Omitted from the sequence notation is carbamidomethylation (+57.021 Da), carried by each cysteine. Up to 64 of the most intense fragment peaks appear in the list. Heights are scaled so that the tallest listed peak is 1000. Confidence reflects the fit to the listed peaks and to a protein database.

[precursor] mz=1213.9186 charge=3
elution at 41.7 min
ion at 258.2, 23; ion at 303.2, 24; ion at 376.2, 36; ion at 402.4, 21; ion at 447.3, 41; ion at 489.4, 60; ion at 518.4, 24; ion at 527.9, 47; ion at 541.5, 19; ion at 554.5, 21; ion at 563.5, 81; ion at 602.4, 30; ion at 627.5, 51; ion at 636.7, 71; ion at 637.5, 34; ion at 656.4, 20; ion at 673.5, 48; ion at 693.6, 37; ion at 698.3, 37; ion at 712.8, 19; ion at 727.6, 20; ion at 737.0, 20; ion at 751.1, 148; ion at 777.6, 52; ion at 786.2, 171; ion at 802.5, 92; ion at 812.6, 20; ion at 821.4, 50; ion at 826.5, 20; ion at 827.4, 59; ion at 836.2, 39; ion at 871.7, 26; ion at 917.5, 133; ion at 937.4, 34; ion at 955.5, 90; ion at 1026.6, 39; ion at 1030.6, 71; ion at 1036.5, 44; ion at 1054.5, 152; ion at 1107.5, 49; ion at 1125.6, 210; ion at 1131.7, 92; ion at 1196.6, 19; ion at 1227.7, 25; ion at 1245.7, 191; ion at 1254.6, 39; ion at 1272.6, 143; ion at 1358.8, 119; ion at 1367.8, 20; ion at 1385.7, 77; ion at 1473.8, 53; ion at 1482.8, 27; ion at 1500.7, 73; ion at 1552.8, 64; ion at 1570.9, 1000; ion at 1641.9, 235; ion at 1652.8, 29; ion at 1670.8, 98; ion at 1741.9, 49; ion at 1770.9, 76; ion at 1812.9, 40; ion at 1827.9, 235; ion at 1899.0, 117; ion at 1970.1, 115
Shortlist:
1) ESDSHAAEQVAFLDAVAAGEAPDINTIDEALSVQR | 99%
Modified residues: none; Chemical formula: C154H243N43O59; Monoisotopic mass: 3638.7336 Da; Precursor mass error: +0.1 ppm; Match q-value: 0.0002; Neutral mass: 3638.734 Da
Peaks accounted for: y2 at 303.2, y3 at 402.4, y4 at 489.4, y5 at 602.4, y6 at 673.5, y7 at 802.5, y8 at 917.5, y9 at 1030.6, y10 at 1131.7, y11 at 1245.7, y12 at 1358.8, y13 at 1473.8, y14 at 1570.9, y14^2 at 786.2, y15 at 1641.9, y16 at 1770.9, y17 at 1827.9, y18 at 1899.0, y19 at 1970.1, b7 at 698.3, b8 at 827.4, b9 at 955.5, b10 at 1054.5, b10^2 at 527.9, b11 at 1125.6, b11^2 at 563.5, b12 at 1272.6, b13 at 1385.7, b13^2 at 693.6, b14 at 1500.7, b14^2 at 751.1, b16 at 1670.8, b16^2 at 836.2, b17 at 1741.9, b17^2 at 871.7, b18 at 1812.9, y11-18 at 1227.7, y14-18 at 1552.8, b9-18 at 937.4, b10-18 at 1036.5, b11-18 at 1107.5, b12-18 at 1254.6, b13-18 at 1367.8, b14-18 at 1482.8, b16-18 at 1652.8

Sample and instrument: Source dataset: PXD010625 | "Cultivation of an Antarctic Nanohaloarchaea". Sample details: run type: fraction series; organism: Candidatus Nanohaloarchaeum antarcticus with Halorubrum lacusprofundi (enrichment co-culture); material: cells (whole cell protein extract); extract: SDS-PAGE gel slice, in-gel trypsin digest; fraction: gel slice 52-95 kDa. For digestion, trypsin was used. The measurements were made on Orbitrap Fusion Lumos. Fragment tolerance: 0.5 m/z.